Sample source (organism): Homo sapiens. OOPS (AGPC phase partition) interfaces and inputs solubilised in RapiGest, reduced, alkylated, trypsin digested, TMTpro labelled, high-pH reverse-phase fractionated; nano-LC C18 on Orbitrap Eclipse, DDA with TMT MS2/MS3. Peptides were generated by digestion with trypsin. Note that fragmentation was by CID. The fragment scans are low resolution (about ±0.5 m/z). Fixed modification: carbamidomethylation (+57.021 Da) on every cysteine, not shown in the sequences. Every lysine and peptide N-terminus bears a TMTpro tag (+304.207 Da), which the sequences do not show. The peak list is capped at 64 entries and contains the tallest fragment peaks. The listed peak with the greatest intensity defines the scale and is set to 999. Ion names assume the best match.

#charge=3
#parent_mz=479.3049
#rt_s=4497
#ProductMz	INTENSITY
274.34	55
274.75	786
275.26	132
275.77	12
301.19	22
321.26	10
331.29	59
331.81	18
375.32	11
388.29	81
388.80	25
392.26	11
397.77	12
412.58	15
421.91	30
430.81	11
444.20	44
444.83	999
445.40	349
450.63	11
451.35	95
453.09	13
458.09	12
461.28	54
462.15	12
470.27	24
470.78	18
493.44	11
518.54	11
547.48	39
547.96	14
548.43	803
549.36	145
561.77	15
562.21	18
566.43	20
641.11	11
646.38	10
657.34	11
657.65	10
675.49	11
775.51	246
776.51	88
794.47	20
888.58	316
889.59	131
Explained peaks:
451.35  y1 +K
548.43  y2 +P
274.75  y2²⁺
331.29  y3²⁺ +I
445.40  y5²⁺ +VE
547.48  b2 +IE
274.34  b2²⁺
775.51  b4 +VE
388.29  b4²⁺
888.58  b5 +I
444.83  b5²⁺
549.36  y2 isotope
776.51  b4 isotope
Proposed peptide: IEVEIPK (prob. 99%)
Formula: C54[13C]14H116N10[15N]4O18
Calculated mass: 1434.8943 Da
Error: -1.0 ppm
Intensity explained: 84%
Source protein: RNA polymerase-associated protein LEO1 (LEO1, Q8WVC0)
Residues: 358-364
Organism: Homo sapiens
Residues the ladder does not order: I1-E2, V3-E4